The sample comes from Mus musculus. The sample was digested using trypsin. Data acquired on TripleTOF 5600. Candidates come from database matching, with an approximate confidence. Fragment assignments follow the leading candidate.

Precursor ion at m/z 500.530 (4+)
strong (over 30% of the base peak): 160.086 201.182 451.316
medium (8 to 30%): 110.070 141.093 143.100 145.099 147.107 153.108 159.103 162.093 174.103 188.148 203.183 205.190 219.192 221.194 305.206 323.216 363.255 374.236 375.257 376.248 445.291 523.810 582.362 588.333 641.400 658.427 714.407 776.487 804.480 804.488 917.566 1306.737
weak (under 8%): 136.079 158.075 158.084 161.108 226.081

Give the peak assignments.
451.316	y1
582.362	y2
804.488	b4
917.566	b5
523.810	b6++
588.333	b7++
658.427	b3-NH3
776.487	a4

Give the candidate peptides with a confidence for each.
  [iTRAQ8plex]-TRLELEENQMK[iTRAQ8plex] (prob. 0.99)

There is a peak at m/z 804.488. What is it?
For m/z 804.488, the assignment is b4: the first 4 residues (TRLE), charge 1+.

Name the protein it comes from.
ATP-binding cassette sub-family F member 2 (Abcf2, Q99LE6), residues 321 to 331.

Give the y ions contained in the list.
y1 and y2.